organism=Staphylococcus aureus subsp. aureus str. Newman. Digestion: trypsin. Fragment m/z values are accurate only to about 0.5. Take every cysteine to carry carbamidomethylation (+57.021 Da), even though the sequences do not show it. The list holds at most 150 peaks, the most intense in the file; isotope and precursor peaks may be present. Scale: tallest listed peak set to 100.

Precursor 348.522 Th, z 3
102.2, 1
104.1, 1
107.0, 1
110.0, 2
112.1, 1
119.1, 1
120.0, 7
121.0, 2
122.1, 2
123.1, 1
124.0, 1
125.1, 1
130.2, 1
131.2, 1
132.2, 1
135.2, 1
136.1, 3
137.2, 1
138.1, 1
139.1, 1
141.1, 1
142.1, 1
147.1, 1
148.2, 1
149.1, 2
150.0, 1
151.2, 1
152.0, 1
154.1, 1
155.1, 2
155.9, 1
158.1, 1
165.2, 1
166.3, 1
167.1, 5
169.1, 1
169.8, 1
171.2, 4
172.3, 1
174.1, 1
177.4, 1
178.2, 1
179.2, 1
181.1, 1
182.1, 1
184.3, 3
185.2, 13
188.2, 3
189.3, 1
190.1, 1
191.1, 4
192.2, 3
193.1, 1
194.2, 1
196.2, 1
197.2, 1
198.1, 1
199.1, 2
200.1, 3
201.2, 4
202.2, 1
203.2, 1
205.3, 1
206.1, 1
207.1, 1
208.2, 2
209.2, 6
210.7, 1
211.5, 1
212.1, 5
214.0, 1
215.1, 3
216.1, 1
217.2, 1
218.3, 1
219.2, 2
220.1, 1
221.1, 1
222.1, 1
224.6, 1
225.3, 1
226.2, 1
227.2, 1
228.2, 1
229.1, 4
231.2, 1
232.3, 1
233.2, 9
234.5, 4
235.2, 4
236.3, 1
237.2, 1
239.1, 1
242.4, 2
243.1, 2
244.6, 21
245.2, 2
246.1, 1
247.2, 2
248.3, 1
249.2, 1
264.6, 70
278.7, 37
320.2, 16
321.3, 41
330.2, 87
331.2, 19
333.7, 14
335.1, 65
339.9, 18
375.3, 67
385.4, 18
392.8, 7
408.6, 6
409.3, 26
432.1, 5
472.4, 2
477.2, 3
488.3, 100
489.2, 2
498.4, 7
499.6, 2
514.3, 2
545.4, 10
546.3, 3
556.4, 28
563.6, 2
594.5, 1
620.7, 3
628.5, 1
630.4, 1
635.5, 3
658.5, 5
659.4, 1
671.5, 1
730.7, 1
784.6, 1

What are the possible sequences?
GHDVFLDLK (95%)

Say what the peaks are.
488.3 → y4
375.3 → y3
335.1 → b6^2
278.7 → b5^2
556.4 → b5
409.3 → b4
244.6 → y4^2
120.0 → immonium F
392.8 → b7^2
167.1 → a2
635.5 → y5
489.2 → y4+i

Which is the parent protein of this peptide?
Orotidine 5'-phosphate decarboxylase (pyrF, A6QGA5), residues 52 to 60.